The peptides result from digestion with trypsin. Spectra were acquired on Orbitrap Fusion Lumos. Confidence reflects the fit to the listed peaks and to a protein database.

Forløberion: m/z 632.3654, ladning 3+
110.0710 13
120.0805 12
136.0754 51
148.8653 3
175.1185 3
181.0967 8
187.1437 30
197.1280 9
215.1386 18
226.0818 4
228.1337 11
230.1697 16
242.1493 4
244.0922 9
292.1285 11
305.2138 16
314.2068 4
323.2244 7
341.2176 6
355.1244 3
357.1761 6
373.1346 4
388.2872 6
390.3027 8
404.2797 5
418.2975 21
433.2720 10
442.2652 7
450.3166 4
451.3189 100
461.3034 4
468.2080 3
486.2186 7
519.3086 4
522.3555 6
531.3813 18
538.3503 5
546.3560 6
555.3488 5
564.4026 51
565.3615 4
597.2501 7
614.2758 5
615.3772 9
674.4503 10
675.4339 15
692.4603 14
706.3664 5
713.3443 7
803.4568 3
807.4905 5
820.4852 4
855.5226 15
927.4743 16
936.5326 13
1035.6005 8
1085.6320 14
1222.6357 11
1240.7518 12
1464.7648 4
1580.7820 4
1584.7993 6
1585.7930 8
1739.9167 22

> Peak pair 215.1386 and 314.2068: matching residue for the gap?
The distance between the peaks is 99.0682, which fits the residue mass of valine (V), 99.0684.

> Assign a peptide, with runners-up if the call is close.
{"TIVQLENEIYQIK[+304.2071]": "99%"}

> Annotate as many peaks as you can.
Y immonium at 136.0754; a2+ at 187.1437; b2-H2O+ at 197.1280; b2+ at 215.1386; int(EN-H2O) at 226.0818; int(VQ) at 228.1337; int(QL) at 242.1493; int(EN) at 244.0922; int(YQ) at 292.1285; intact tag at 305.2138; b3+ at 314.2068; int(IVQ) at 341.2176; int(ENE-H2O) at 355.1244; int(LEN) at 357.1761; int(ENE) at 373.1346; b4+ at 442.2652; y1+ at 451.3189; int(LENE) at 486.2186; b5+ at 555.3488; y2+ at 564.4026; y3-H2O+ at 674.4503; y3-NH3+ at 675.4339; y3+ at 692.4603; y4+ at 855.5226; b8+ at 927.4743

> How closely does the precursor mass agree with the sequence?
Calculation gives m/z 632.3651, hence an error of +0.4 ppm.

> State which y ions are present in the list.
y1, y2, y3 and y4.

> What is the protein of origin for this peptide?
Pre-mRNA-splicing factor SPF27 (Bcas2, Q9D287), residues 198 to 210.

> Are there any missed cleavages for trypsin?
No missed sites.